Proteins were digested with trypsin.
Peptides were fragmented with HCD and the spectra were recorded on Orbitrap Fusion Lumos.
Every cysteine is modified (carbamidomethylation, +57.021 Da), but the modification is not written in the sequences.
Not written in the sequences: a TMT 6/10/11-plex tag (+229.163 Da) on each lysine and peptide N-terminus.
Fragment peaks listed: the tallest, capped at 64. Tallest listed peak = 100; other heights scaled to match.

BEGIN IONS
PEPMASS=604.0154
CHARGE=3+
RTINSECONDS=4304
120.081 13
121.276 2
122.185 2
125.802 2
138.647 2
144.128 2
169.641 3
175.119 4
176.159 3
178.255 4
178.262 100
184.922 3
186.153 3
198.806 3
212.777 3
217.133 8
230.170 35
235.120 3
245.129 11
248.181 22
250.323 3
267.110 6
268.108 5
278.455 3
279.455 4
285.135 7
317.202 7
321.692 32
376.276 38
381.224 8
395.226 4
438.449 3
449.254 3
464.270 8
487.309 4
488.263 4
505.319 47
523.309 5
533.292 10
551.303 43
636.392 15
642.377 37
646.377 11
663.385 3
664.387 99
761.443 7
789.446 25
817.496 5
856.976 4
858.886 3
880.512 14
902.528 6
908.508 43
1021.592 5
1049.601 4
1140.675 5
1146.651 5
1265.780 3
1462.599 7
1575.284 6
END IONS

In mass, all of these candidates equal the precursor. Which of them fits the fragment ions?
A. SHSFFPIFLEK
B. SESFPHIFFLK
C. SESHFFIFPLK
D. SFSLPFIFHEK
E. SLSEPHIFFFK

Best fit: D

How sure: near certain
Matched peaks: 120.08: Imm-F; 217.13: internal PF-CO; 230.17: intact tag; 245.13: internal PF; 267.11: internal HE; 285.14: internal FH; 317.20: b1; 321.69: y3^2+; 376.28: y1; 395.23: y4^2+; 464.27: b2; 487.31: y2-H2O; 505.32: y2; 523.31: a3; 533.29: b3-H2O; 551.30: b3; 636.39: a4; 642.38: y3; 646.38: b4-H2O; 664.39: b4; 761.44: b5; 789.45: y4; 880.51: a6; 902.53: y5; 908.51: b6; 1021.59: b7; 1049.60: y6; 1146.65: y7